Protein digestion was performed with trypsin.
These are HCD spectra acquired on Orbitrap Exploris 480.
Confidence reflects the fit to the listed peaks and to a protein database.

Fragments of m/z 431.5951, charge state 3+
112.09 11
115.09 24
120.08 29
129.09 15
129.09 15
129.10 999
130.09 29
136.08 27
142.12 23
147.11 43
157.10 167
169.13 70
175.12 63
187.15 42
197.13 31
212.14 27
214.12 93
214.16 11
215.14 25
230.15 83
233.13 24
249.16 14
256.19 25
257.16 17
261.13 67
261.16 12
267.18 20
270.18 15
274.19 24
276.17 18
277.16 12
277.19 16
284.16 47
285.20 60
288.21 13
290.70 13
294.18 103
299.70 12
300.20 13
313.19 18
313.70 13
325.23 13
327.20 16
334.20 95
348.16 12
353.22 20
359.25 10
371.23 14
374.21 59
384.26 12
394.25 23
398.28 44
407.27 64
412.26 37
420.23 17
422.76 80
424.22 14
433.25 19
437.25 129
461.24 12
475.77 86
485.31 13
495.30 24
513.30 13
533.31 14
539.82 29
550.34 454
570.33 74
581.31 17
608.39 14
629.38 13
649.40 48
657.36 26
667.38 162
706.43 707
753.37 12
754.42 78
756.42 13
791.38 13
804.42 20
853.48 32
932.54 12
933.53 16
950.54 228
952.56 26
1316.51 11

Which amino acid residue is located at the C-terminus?
K, lysine.

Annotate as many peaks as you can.
147.11 y1; 294.18 y2; 407.27 y3; 570.33 y4; 667.38 y5; 334.20 y5 2+; 754.42 y6; 853.48 y7; 950.54 y8; 475.77 y8 2+; 539.82 y9 2+; 215.14 b2; 270.18 b5 2+; 313.70 b6 2+; 129.10 y1-H2O; 130.09 y1-NH3; 276.17 y2-H2O; 277.16 y2-NH3; 932.54 y8-H2O; 197.13 b2-H2O; 325.23 b3-H2O; 608.39 b6-H2O; 706.43 b7-NH3; 353.22 b7-H2O 2+; 187.15 a2; 284.16 internal PVS; 327.20 internal TKP; 348.16 internal SPY; 374.21 internal PYI; 412.26 internal KPVS; 424.22 internal YIF; 461.24 internal SPYI; 657.36 internal PVSPYI; 120.08 imm(F); 136.08 imm(Y)

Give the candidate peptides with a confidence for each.
- ITKPVSPYIFK, probability 99%
Probable co-eluting peptide: GVGVLYVR, 2+, precursor 431.76. Ions: 157.10 b2; 175.12 y1; 214.12 b3; 274.19 y2; 313.19 b4; 437.25 y3; 550.34 y4